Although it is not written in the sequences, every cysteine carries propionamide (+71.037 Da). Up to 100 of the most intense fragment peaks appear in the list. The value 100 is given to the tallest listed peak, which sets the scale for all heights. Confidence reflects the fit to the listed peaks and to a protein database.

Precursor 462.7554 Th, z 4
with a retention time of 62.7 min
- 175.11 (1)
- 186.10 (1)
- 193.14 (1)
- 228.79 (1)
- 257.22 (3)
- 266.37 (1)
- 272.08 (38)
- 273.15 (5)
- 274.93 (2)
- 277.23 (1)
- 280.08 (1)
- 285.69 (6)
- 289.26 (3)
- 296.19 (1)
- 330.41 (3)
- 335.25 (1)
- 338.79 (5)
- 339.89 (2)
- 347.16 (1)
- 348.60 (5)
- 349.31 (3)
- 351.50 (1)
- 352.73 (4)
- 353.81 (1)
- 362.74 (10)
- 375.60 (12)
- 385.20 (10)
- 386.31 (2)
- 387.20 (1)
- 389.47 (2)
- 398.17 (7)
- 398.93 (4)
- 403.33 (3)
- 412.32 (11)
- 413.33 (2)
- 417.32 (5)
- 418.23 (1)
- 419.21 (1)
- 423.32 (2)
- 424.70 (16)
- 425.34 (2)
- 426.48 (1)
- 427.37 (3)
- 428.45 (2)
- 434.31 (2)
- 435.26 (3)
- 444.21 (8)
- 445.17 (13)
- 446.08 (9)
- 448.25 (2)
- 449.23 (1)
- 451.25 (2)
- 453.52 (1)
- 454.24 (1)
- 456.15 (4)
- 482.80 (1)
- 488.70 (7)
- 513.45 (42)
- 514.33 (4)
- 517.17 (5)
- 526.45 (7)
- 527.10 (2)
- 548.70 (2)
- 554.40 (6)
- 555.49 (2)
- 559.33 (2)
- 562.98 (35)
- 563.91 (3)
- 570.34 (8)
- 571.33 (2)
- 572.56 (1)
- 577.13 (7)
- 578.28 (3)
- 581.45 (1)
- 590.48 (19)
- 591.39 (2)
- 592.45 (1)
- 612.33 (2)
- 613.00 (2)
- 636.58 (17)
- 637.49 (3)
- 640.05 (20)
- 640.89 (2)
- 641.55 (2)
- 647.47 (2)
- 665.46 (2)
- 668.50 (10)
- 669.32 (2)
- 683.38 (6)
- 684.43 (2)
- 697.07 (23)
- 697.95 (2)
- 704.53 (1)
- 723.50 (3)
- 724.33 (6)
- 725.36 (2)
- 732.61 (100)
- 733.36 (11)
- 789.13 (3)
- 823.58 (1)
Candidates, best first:
#1 GKDFEFVDKIVGGAIPR (confidence 0.99)
Chemical formula: C85H134N22O24 | Precursor mass error: -0.9 ppm | Matched intensity: 63% | Residues whose order the peaks leave open: G1-E5, D8-I10, P16-R17
Ions assigned:
* 272.08 = y2
* 362.74 = b6(2+)
* 375.60 = y11(3+)
* 385.20 = y3
* 386.31 = y3 iso1
* 412.32 = b7(2+)
* 424.70 = y12(3+)
* 513.45 = y10(2+) or y5
* 562.98 = y11(2+)
* 570.34 = y6
* 571.33 = y6 iso1
* 577.13 = b5
* 578.28 = b5 iso1
* 590.48 = b10(2+)
* 636.58 = y12(2+)
* 640.05 = b11(2+)
* 668.50 = b12(2+)
* 697.07 = b13(2+)
* 724.33 = b6
* 725.36 = b6 iso1
* 732.61 = b14(2+)

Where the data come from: Sample details: run type: fraction series; organism: Methanosaeta and Candidatus Velamenicoccus archaeovorus (enrichment culture); material: cells; medium: methanogenic medium with limonene as carbon source; extract: 10 000 S pellet (10kS cells); fraction: gel slice 04. Digestion: trypsin. Instrument and fragmentation method: LTQ Orbitrap Velos, CID. MS2 resolution: low (0.5 m/z tolerance).